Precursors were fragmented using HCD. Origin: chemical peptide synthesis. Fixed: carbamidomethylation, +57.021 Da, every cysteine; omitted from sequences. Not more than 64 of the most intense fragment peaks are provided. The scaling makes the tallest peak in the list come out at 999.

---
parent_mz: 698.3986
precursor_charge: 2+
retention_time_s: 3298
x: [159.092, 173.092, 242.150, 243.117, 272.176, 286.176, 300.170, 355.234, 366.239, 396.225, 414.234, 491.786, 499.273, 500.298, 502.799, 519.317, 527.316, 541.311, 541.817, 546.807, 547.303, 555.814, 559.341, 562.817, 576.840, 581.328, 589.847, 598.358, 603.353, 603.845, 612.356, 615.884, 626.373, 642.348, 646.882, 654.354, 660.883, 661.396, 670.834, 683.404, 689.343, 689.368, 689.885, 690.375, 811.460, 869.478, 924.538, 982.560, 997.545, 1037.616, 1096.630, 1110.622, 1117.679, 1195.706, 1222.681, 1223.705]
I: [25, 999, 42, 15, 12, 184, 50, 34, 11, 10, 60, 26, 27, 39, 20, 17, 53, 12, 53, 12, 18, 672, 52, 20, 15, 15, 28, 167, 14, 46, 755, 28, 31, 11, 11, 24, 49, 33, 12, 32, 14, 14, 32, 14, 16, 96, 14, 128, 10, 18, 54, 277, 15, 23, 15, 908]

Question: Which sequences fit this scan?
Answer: LWARVGWIQLPG
Est. probability: 99%

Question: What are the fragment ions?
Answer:
y2	173.092
y3	286.176
y4	414.234
y10	1096.630
b2	300.170
b5	626.373
b6	683.404
b7	869.478
b8	982.560
b8++	491.786
b9	1110.622
b9++	555.814
b10	1223.705
b10++	612.356
b11++	660.883
y4-H2O	396.225
b9-H2O++	546.807
b9-NH3++	547.303
b10-H2O++	603.353
b10-NH3++	603.845
a2	272.176
a10	1195.706
prec-NH3++	689.885
int IQ	242.150
int IQL	355.234
int WIQL	541.311
immonium W	159.092

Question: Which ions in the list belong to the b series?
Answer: b2, b5, b6, b7, b8, b9, b10 and b11.

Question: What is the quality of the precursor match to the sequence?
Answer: m/z (calc) = 698.3984; error = +0.3 ppm.

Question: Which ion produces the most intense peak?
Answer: The identity of the m/z 173.092 peak is y2: the last 2 residues (PG), charge 1+.

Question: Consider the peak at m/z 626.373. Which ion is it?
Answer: That peak, m/z 626.373, is b5: the first 5 residues (LWARV), charge 1+.